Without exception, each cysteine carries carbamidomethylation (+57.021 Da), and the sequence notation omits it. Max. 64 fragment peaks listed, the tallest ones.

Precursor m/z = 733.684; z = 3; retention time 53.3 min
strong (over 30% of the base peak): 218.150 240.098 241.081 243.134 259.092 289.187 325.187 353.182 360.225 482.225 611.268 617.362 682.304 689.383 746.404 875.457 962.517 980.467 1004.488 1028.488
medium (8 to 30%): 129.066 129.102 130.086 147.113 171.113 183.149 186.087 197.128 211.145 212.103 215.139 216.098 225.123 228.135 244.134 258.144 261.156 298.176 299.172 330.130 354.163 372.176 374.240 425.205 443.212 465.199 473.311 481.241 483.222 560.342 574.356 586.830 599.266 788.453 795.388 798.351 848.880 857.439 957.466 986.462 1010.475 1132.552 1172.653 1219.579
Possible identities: {"[Gln->pyro-Glu]-QQLEEALNASQEEEGSLAAAK": "99%"}
Modifications: cyclisation to pyroglutamate on the N-terminus; Elemental formula: C91H147N25O38; Monoisotopic mass: 2198.0339 Da; Matched intensity: 67%; Protein match: Cingulin (CGN, Q9P2M7); Residues: 775-795; Taxon: Homo sapiens; Neutral mass: 2198.030 Da
Fragment matches: y(1) = 147.113 | y(2) = 218.150 | y(3) = 289.187 | y(4) = 360.225 | y(5) = 473.311 | y(6) = 560.342 | y(7) = 617.362 | y(8) = 746.404 | y(10) = 1004.488 | y(11) = 1132.552 | y(12) = 1219.579 | b(2) = 240.098 | b(3) = 353.182 | b(4) = 482.225 | b(5) = 611.268 | b(6) = 682.304 | b(7) = 795.388 | b(9) = 980.467 | y(1)-H2O = 129.102 | y(1)-NH3 = 130.086 | y(9)-H2O = 857.439 | b(4)-NH3 = 465.199 | a(2) = 212.103 | a(3) = 325.187 | int NA = 186.087 | int LE-CO = 215.139 | int SQ = 216.098 | int LE-H2O = 225.123 | int LN = 228.135 | int EE-H2O = 241.081 | int LE = 243.134 | int GSL = 258.144 | int EE = 259.092 | int ALN = 299.172 | int EEA = 330.130 | int LEE = 372.176 | int LEEA = 443.212

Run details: The origin of the sample is Homo sapiens. enzyme=trypsin. Peptides were fragmented with HCD.